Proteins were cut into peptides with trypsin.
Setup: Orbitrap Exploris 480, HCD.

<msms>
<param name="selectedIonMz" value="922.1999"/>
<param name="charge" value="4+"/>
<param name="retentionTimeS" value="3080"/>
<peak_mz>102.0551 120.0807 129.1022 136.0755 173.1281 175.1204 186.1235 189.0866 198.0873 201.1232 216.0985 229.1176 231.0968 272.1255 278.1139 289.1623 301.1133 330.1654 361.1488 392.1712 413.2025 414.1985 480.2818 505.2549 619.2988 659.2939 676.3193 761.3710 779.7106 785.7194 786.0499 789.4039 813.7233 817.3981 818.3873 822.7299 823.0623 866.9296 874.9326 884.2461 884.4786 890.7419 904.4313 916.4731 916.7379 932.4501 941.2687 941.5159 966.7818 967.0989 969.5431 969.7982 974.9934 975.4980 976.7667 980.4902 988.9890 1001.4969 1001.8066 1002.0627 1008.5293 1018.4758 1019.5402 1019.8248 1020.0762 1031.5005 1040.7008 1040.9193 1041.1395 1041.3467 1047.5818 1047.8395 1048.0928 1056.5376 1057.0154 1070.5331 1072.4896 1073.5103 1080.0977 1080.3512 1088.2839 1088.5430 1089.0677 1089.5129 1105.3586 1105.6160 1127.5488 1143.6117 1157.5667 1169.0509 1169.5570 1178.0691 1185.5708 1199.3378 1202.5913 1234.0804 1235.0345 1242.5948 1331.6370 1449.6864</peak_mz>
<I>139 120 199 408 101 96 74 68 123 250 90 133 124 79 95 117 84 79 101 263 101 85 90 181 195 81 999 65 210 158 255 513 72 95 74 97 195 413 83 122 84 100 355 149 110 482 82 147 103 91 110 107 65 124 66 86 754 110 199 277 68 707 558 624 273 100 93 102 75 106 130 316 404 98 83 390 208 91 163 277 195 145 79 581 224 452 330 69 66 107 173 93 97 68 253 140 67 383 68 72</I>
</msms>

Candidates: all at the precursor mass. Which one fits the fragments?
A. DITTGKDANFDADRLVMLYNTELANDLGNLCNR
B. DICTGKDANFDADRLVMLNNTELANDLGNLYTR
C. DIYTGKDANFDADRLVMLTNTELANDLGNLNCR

Option A: DITTGKDANFDADRLVMLYNTELANDLGNLCNR.

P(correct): 99%
Annotated peaks: 102.0551 [immonium E], 120.0807 [immonium F], 136.0755 [immonium Y], 175.1204 [y1], 186.1235 [internal GK], 198.0873 [internal NT-H2O], 201.1232 [a2], 216.0985 [internal NT], 229.1176 [b2], 231.0968 [internal TE], 278.1139 [internal YN], 289.1623 [y2], 301.1133 [internal DAN], 330.1654 [b3], 392.1712 [y3], 413.2025 [b4-H2O], 414.1985 [internal LAND], 505.2549 [y4], 619.2988 [y5], 659.2939 [y6-NH3], 676.3193 [y6], 785.7194 [b21+++], 786.0499 [b21+++ 13C], 789.4039 [y7], 817.3981 [b15++], 866.9296 [b16++], 904.4313 [y8], 932.4501 [b17++], 988.9890 [b18++], 1018.4758 [y9], 1070.5331 [b19++], 1072.4896 [y10-NH3], 1089.5129 [y10], 1127.5488 [b20++], 1169.5570 [b21-NH3++], 1178.0691 [b21++], 1185.5708 [y11-NH3], 1202.5913 [y11], 1234.0804 [b22-NH3++], 1242.5948 [b22++], 1331.6370 [y12]